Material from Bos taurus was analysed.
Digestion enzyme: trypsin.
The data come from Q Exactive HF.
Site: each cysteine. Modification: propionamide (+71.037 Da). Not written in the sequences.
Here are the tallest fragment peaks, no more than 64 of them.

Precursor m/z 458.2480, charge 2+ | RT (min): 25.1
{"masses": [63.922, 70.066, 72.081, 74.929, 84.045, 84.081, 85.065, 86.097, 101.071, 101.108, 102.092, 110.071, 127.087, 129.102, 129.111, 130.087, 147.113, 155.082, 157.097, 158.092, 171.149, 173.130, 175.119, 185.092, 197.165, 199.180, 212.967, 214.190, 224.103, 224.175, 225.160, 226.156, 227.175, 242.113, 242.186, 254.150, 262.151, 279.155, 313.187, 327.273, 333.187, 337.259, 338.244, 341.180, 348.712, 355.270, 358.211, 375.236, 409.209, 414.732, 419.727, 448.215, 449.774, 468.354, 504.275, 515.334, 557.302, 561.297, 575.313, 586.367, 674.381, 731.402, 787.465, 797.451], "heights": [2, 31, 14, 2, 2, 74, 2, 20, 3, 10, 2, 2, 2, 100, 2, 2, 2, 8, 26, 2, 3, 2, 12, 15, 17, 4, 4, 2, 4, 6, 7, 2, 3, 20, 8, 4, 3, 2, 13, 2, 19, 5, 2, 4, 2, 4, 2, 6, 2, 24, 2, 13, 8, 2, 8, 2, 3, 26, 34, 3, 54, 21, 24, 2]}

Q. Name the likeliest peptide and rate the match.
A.
* SPGVAELSR - 0.99

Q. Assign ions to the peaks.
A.
175.119 y1
262.151 y2
375.236 y3
504.275 y4
575.313 y5
674.381 y6
731.402 y7
414.732 y8 2+
185.092 b2
242.113 b3
341.180 b4
158.092 y1-NH3
358.211 y3-NH3
557.302 y5-H2O
279.155 y5-H2O 2+
224.103 b3-H2O
157.097 a2
313.187 a4
127.087 int PG-CO
155.082 int PG
254.150 int PGV
70.066 P immonium
72.081 V immonium
84.045 E-H2O immonium
86.097 L/I immonium
Likely also present: KLILDSAR (2+), giving b2 242.186, y3 333.187, b3 355.270, y4 448.215, b4 468.354, y5 561.297, y7 787.465